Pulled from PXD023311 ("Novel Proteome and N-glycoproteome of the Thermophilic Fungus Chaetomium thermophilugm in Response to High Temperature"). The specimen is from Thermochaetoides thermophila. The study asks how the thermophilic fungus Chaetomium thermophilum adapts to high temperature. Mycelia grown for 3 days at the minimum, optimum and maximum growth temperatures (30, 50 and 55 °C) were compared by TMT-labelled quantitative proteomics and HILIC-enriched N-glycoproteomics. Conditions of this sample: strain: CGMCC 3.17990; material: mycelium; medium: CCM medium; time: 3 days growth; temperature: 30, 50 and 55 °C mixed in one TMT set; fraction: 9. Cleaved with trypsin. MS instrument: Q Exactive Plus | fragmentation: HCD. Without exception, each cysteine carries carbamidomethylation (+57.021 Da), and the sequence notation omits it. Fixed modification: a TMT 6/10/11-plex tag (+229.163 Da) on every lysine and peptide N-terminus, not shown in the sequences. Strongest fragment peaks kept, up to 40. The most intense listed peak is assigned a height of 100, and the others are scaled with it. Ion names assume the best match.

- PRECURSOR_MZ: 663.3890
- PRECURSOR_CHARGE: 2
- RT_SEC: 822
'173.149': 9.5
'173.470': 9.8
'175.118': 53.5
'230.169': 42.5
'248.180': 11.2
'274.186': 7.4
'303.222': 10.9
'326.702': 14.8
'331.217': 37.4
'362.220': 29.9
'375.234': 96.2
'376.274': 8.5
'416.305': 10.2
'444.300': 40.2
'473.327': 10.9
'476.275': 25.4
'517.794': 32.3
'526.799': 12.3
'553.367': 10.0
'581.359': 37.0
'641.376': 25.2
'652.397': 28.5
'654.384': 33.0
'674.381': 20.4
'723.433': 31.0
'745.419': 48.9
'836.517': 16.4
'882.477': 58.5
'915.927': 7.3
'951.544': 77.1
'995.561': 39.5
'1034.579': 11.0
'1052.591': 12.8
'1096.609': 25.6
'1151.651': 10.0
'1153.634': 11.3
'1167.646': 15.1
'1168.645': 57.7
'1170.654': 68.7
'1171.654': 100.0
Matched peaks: y3+ 375.234; b7+ 951.544; y8+ 882.477; y1+ 175.118; y7+ 745.419; tag ion 230.169; b2+ 444.300; y9+ 995.561; b1+ 331.217; b3+ 581.359; precursor-H2O++ 654.384; b8-H2O++ 517.794; b5+ 723.433; b5++ 362.220; b4+ 652.397; b7++ 476.275; y6+ 674.381; b6+ 836.517; b8+ 1052.591; b8++ 526.799; b8-H2O+ 1034.579; a1+ 303.222; a2+ 416.305; a3+ 553.367; b9+ 1151.651; y2+ 274.186
Putative IDs:
- TLHAAIDTVR	almost certain, 99%
Mods: only the fixed ones | Precursor mass error: -2.4 ppm | Share of listed intensity explained: 69% | Bonds covered: 9 of 9 | Organism: Chaetomium thermophilum | Precursor neutral mass: 1324.763 Da | Stretches of unproven order: none